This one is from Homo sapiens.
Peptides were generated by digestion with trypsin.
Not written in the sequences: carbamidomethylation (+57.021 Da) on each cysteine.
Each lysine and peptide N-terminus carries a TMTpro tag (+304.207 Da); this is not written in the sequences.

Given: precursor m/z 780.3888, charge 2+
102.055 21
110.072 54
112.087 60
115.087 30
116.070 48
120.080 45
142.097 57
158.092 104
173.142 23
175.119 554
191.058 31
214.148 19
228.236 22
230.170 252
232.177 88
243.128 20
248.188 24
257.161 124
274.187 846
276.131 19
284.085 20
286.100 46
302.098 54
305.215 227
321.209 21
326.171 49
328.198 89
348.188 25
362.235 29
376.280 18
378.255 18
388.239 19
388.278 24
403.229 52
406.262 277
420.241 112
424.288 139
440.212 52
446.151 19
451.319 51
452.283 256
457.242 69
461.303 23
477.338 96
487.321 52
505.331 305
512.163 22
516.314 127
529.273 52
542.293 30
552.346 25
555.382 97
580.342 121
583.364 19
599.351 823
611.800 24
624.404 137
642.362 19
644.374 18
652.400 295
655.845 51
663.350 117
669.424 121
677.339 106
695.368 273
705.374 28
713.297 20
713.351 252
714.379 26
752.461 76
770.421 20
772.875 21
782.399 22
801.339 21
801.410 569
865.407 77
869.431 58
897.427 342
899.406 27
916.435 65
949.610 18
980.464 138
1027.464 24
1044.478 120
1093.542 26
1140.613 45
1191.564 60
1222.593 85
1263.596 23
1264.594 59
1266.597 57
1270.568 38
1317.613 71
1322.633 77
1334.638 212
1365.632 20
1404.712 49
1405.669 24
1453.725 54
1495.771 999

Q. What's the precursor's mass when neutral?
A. Taking the proton mass 1.00728 off the m/z and then multiplying by 2 gives 1558.763 Da.

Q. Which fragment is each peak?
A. 175.119 (y1), 274.187 (y2), 403.229 (y3), 516.314 (y4), 663.350 (y5), 865.407 (y7), 452.283 (b1), 580.342 (b2), 695.368 (b3), 782.399 (b4), 897.427 (b5), 158.092 (y1-17), 257.161 (y2-17), 599.351 (y5-64), 714.379 (y6-64), 801.410 (y7-64), 916.435 (y8-64), 980.464 (b6-64), 1093.542 (b7-64), 1222.593 (b8-64), 424.288 (a1), 552.346 (a2), 869.431 (a5), 446.151 (int QDSD), 102.055 (E immonium), 112.087 (R-17 immonium), 120.080 (F immonium), 305.215 (tag ion)

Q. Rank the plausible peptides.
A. FQDSDM[Oxidation]LEVR
Confidence: 0.99

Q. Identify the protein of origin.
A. Dihydroorotate dehydrogenase (quinone), mitochondrial (DHODH, Q02127), residues 72 to 81.

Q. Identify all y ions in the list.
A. y1, y2, y3, y4, y5 and y7.

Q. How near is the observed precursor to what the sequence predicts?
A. Calculated m/z 780.3884 implies an error of +0.5 ppm.

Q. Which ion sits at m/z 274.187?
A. The identity of the m/z 274.187 peak is y2: the last 2 residues (VR), charge 1+.